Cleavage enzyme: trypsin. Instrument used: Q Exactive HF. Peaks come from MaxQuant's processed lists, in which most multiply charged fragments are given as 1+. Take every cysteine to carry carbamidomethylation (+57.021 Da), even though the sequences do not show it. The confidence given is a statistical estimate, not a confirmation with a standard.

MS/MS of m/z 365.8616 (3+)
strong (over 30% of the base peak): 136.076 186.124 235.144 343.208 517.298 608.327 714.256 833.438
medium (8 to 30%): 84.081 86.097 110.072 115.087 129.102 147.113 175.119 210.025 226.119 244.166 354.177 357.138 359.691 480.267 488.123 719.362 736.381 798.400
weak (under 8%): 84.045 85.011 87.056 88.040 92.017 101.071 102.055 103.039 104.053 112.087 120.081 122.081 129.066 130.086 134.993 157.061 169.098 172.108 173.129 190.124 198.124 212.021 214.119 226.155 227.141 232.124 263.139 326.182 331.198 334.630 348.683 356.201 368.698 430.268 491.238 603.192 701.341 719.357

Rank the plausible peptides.
1. YVPQQHPAR (firm)

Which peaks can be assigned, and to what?
* 84.05 = immonium Q-NH3
* 101.07 = immonium Q
* 110.07 = immonium H
* 112.09 = immonium R-NH3
* 136.08 = immonium Y
* 169.10 = internal PA
* 172.11 = y3++
* 175.12 = y1
* 198.12 = internal PQ-CO
* 226.12 = internal PQ
* 232.12 = y4-NH3++
* 235.14 = a2
* 263.14 = b2
* 326.18 = y3-NH3
* 343.21 = y3
* 354.18 = internal PQQ
* 368.70 = y6++
* 480.27 = y4
* 491.24 = internal PQQH
* 608.33 = y5
* 719.36 = y6-NH3
* 736.38 = y6
* 833.44 = y7